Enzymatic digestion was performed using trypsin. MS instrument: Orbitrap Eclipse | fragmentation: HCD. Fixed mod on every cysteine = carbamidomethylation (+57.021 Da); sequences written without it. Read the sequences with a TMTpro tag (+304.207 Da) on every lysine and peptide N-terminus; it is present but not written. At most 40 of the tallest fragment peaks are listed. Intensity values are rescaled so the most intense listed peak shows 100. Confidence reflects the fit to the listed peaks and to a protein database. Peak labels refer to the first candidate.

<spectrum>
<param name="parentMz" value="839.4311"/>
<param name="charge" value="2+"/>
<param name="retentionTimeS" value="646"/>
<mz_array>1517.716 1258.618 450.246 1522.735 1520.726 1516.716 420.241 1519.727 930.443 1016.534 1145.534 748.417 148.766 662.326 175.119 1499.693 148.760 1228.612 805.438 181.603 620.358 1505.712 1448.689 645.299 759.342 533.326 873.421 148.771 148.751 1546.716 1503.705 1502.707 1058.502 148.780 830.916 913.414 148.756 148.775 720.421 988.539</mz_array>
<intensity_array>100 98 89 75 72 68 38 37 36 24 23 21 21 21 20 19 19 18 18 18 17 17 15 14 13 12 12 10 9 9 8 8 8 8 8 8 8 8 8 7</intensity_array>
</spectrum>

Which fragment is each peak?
{"1258.618": "y(11)", "450.246": "y(3)", "420.241": "b(1)", "930.443": "y(8)", "1016.534": "b(7)", "1145.534": "y(10)", "748.417": "b(4)", "662.326": "y(5)", "175.119": "y(1)", "1228.612": "b(9)", "805.438": "b(5)", "620.358": "b(3)", "645.299": "y(5)-NH3", "759.342": "y(6)-NH3", "533.326": "b(2)", "873.421": "y(7)", "1058.502": "y(9)", "830.916": "parent-NH3 2+", "913.414": "y(8)-NH3", "720.421": "a(4)", "988.539": "a(7)"}

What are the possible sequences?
{"DLSQGPNPDFQR": "99%"}

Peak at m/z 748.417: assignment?
m/z 748.417 corresponds to b(4), i.e. the first 4 residues (DLSQ), charge 1+.

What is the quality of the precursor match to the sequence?
The calculated value is m/z 839.4294, and the resulting error is +2.0 ppm.